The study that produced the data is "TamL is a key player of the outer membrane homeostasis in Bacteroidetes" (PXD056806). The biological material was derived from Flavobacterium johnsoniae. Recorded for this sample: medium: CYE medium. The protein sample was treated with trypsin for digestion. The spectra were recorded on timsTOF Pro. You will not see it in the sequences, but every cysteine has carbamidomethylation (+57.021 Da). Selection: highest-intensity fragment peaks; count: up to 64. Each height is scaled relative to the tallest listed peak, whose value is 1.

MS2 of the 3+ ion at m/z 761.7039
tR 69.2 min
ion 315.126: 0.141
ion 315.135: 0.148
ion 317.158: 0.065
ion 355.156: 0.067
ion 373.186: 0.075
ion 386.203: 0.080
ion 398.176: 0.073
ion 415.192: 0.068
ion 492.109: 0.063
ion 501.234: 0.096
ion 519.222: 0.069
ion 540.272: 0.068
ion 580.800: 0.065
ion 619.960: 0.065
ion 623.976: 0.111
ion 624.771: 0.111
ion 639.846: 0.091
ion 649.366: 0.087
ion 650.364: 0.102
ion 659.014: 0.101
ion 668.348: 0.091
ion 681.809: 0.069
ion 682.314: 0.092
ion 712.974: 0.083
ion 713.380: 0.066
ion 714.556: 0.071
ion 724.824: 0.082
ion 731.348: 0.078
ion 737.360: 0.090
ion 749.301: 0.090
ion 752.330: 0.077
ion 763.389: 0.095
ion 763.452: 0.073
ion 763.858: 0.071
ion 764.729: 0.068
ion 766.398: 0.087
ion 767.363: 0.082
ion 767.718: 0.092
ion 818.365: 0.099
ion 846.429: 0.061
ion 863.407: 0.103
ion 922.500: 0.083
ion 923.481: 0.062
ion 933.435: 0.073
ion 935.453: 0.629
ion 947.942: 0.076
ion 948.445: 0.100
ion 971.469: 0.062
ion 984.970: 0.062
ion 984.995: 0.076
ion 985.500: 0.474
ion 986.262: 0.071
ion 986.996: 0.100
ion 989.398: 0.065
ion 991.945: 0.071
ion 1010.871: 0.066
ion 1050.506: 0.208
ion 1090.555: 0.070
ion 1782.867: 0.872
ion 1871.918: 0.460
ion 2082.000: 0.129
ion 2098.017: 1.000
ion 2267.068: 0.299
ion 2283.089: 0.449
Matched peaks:
  649.366 y5+
  639.846 y10++
  1782.867 y14+
  935.453 y15++
  984.995 y16++
  2098.017 y17+
  315.126 b3+
  501.234 b5+
  624.771 b11++
  947.942 b16++
  752.330 b13-H2O++
  2283.089 precursor+
  948.445 b16++ M+1
Suggested sequence: GQEVSPEYDKDICIFLQNK
Match confidence: highly likely
Modified residues: only the fixed ones
Calculated monoisotopic mass: 2282.0889 Da
Precursor error: +0.4 ppm
Matched intensity: 42%
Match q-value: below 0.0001
From protein: Uncharacterized protein (SAMN05444388_10779, A0A1M5QL58)